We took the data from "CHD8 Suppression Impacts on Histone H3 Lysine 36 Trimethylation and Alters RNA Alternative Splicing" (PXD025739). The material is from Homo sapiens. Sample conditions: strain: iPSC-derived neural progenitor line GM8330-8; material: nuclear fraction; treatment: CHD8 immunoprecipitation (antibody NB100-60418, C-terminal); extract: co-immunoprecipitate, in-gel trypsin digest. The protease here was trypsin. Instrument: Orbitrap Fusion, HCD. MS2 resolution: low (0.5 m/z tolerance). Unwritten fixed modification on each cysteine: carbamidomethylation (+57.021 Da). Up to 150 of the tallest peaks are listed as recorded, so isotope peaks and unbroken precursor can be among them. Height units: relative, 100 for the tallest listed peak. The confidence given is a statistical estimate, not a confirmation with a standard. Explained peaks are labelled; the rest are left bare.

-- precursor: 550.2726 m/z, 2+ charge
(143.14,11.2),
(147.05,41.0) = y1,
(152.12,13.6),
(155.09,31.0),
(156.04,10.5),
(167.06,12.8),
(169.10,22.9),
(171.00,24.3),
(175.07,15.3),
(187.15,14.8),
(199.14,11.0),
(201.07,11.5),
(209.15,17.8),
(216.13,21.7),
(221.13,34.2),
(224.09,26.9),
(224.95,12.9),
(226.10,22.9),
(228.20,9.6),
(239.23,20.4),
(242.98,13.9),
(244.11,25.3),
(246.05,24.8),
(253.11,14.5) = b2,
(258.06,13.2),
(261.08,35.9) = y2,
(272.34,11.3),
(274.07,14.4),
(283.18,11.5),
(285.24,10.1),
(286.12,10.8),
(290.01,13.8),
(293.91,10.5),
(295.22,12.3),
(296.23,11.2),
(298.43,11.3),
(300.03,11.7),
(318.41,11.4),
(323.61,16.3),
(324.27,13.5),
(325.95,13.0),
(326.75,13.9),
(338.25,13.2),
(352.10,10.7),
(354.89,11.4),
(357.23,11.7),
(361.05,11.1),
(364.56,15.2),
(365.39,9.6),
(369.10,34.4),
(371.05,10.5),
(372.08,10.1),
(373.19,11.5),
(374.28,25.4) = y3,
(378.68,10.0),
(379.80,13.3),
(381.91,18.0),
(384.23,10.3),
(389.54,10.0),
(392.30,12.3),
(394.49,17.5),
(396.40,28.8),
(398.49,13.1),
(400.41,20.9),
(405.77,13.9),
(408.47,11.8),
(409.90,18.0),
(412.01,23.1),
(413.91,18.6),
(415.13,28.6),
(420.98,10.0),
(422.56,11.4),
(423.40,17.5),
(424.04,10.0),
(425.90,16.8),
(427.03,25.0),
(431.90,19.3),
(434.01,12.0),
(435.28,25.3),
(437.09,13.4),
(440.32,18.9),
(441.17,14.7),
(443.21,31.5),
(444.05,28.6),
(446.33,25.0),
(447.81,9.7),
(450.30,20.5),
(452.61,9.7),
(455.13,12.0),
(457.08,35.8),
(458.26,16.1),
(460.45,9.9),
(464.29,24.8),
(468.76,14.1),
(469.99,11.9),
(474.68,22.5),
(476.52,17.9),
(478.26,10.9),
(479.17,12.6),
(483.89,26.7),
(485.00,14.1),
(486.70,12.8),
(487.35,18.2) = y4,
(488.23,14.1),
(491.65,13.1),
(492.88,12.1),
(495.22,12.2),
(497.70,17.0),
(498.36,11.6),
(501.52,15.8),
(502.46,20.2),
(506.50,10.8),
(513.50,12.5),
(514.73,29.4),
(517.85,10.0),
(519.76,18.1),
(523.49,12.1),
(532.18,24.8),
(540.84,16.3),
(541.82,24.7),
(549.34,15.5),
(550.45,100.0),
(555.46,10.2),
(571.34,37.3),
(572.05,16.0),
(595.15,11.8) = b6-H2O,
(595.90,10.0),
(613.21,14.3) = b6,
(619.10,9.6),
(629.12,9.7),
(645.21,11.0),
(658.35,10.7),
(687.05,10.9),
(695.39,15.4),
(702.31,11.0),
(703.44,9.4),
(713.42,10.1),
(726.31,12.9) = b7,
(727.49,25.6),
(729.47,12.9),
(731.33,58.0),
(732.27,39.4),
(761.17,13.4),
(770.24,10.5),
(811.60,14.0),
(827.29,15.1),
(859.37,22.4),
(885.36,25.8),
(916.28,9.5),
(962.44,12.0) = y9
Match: HN[Deamidated]GSSEILNK
Confidence in the match: 99%
Other possibilities: none
Modified residues: deamidation on N2; Formula: C45H74N14O18; Monoisotopic mass: 1098.5306 Da; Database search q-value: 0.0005; Protein's organism: Homo sapiens